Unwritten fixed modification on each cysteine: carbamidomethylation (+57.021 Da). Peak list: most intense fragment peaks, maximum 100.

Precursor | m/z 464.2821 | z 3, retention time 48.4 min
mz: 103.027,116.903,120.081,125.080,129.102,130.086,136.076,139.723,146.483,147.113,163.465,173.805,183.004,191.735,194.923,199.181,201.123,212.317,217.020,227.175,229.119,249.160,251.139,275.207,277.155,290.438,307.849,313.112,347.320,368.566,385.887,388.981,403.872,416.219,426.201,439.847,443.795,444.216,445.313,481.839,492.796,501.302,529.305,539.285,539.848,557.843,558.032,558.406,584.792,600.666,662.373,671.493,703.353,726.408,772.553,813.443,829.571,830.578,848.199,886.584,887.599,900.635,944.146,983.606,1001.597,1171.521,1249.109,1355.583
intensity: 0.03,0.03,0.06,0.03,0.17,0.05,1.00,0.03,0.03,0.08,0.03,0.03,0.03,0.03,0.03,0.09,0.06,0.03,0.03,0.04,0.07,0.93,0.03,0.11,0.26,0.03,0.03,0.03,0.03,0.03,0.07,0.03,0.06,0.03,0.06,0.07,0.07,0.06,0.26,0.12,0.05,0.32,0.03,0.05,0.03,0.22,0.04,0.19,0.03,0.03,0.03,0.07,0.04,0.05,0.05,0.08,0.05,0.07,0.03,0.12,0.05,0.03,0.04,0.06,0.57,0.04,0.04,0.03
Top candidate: YILN(deam)GGTLLGLKK (very high, 99%)
Modified residues: deamidation on N4 | Theoretical neutral mass: 1389.8232 Da | Error: +0.9 ppm | Cleavages seen: 8 of 12 | From protein: Alpha-2-macroglobulin (A2M, P01023) | Location: 480-492 | Taxon: Homo sapiens
Ion assignments: y1-H2O = 129.102, y1-NH3 = 130.086, immonium Y = 136.076, y1 = 147.113, IL-CO internal = 199.181, LN(deam)-CO internal = 201.123, IL internal = 227.175, LN(deam) internal = 229.119, a2 = 249.160, y2 = 275.207, b2 = 277.155, y9 2+ = 443.795, y4 = 445.313, y10-NH3 2+ = 492.796, y10 2+ = 501.302, y11 2+ = 557.843, y5 = 558.406, y6 = 671.493, y9 = 886.584, y10-H2O = 983.606, y10 = 1001.597

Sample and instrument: Sample source (organism): Homo sapiens. The fragmentation method was HCD.